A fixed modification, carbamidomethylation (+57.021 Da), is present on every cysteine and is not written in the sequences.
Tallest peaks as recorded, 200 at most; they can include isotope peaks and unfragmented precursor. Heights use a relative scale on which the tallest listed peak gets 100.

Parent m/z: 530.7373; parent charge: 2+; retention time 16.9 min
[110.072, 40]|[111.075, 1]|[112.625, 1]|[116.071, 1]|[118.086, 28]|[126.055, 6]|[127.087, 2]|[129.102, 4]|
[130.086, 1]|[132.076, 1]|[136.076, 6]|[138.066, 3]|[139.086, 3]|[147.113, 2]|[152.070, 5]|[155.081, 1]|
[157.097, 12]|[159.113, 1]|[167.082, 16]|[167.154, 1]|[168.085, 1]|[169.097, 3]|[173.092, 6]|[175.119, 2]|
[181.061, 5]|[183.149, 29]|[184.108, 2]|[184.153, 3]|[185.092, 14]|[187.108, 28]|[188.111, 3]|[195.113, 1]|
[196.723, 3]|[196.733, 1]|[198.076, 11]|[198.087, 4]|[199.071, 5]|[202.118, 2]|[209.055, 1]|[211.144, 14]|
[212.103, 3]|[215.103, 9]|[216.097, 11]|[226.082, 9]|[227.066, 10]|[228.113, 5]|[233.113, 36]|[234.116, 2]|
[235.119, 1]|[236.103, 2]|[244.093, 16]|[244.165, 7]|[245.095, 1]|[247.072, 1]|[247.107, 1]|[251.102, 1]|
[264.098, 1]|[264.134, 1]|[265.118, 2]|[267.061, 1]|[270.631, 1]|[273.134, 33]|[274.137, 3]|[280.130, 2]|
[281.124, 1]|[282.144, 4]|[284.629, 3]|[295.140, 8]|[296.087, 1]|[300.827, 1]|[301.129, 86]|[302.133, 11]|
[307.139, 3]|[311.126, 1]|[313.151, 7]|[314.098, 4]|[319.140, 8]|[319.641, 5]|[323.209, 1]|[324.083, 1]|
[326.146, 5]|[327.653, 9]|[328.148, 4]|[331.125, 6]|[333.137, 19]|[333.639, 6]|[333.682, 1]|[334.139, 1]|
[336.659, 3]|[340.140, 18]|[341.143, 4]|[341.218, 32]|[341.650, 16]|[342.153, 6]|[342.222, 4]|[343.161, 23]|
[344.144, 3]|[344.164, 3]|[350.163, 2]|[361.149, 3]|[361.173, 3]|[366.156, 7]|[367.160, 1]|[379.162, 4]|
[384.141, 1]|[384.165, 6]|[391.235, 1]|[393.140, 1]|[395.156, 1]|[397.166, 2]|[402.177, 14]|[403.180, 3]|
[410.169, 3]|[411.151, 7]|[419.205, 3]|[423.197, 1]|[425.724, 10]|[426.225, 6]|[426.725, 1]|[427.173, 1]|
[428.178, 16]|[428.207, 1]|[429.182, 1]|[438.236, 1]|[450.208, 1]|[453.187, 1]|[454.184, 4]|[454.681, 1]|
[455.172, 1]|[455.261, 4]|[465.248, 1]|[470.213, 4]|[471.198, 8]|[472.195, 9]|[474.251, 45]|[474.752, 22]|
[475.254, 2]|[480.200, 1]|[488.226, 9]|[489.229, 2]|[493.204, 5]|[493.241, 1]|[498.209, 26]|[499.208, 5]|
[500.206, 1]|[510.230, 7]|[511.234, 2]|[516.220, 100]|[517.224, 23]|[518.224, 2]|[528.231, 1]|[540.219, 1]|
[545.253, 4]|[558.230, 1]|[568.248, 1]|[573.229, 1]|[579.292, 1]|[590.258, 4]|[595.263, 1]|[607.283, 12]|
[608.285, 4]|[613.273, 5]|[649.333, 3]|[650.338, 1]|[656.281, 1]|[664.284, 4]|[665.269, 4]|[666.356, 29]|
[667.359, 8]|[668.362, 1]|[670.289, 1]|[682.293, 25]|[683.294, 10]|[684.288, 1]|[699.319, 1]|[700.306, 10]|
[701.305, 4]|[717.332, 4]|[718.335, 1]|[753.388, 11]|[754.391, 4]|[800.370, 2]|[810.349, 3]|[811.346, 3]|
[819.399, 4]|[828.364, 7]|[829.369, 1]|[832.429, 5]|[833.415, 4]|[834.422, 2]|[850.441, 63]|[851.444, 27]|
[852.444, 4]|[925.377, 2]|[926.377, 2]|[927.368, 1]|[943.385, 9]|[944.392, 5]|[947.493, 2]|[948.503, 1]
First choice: HYTNPSQDV (very high)
Monoisotopic mass: 1059.4621 Da; Error: -2.0 ppm; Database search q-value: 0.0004; Source protein: Immunoglobulin heavy constant alpha 1 (IGHA1, P01876); Residues: 89-97; Organism: Homo sapiens; Specificity: one end was not made by the enzyme; Residues the ladder does not order: H1-Y2
What each peak is: 516.220 b4, 301.129 b2, 110.072 immonium H, 233.113 y2, 273.134 a2, 118.086 y1, 498.209 b4-H2O, 682.293 b6-H2O, 343.161 y3-H2O, 517.224 b4 13C, 167.082 int(PS-H2O), 341.650 b6-H2O++, 428.178 int(PSQD), 244.093 int(QD), 402.177 b3, 185.092 int(PS), 157.097 int(PS-CO), 216.097 int(TN), 302.133 b2 13C, 700.306 b6, 683.294 b6-H2O 13C, 472.195 b8++, 488.226 a4, 215.103 y2-H2O, 943.385 b8, 295.140 int(TNP-H2O), 313.151 int(TNP), 828.364 b7, 384.165 b3-H2O, 342.153 b6-H2O++ 13C, 136.076 immonium Y, 331.125 int(SQD), 944.392 b8 13C, 499.208 b4-H2O 13C, 613.273 b5, 545.253 y5, 701.305 b6 13C, 198.087 int(TN-H2O), 379.162 int(YTN), 810.349 b7-H2O, 212.103 int(NP), 361.173 y3, 274.137 a2 13C, 811.346 b7-H2O 13C, 307.139 b5++, 344.164 y3-H2O 13C, 403.180 b3 13C, 361.149 int(YTN-H2O), 344.144 y3-NH3, 184.108 int(NP-CO), 234.116 y2 13C, 518.224 b4 13C2, 489.229 a4 13C, 265.118 int(YT), 926.377 b8-H2O 13C, 925.377 b8-H2O, 800.370 a7, 429.182 int(PSQD) 13C, 528.231 y5-NH3, 829.369 b7 13C, 595.263 b5-H2O, 168.085 int(PS-H2O) 13C, 111.075 immonium H 13C, 247.107 int(YT-H2O), 245.095 int(QD) 13C

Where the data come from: The sample was prepared from Homo sapiens. Experimental condition: material: sputum. Digestion protease: trypsin. Instrument for these spectra: Q Exactive HF.